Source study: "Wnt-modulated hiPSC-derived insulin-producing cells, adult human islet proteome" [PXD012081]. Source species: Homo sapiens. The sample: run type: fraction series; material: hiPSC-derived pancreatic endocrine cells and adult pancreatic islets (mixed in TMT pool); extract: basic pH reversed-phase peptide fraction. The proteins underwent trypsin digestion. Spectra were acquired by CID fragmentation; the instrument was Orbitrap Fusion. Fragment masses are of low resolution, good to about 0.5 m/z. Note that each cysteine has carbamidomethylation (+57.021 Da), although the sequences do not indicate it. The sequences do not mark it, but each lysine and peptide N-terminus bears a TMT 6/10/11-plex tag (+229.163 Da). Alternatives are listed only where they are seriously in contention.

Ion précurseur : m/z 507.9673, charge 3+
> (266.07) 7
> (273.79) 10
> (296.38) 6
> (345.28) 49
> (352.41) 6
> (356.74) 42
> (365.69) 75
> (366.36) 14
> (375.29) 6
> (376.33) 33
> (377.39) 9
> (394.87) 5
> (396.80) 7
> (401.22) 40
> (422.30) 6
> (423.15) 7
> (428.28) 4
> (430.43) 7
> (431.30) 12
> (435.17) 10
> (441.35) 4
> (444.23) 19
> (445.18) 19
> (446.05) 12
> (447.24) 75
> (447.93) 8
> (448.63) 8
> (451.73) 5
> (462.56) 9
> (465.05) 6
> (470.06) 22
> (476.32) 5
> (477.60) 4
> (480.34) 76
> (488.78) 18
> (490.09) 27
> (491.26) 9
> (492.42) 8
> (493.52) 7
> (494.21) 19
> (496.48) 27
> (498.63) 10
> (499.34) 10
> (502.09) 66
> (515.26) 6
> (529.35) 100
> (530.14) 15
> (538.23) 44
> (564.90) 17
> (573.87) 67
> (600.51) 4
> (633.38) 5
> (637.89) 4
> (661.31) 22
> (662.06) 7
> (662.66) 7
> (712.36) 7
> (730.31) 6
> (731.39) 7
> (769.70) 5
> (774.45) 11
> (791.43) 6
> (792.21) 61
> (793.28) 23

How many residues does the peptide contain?
The peptide has 10 residues.

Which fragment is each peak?
y1 +K at 376.33, y2 +A at 447.24, y3(2+) +V at 273.79, y4 +S at 633.38, y5 +P at 730.31, y5(2+) at 365.69, y6(2+) +M at 431.30, b4 at 661.31, b5 +M at 792.21, b5(2+) at 396.80, b6(2+) +P at 445.18, b8(2+) +SV at 538.23, b9(2+) +A at 573.87, b9-18(2+) at 564.90, precursor-18(3+) at 502.09, y1 13C at 377.39, b5 13C at 793.28

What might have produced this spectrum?
GFINMPSVAK (confidence 99%)

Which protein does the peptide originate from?
PHD finger protein 3 (PHF3, Q92576), residues 1211 to 1220.

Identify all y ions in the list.
y1, y2, y3, y4, y5 and y6.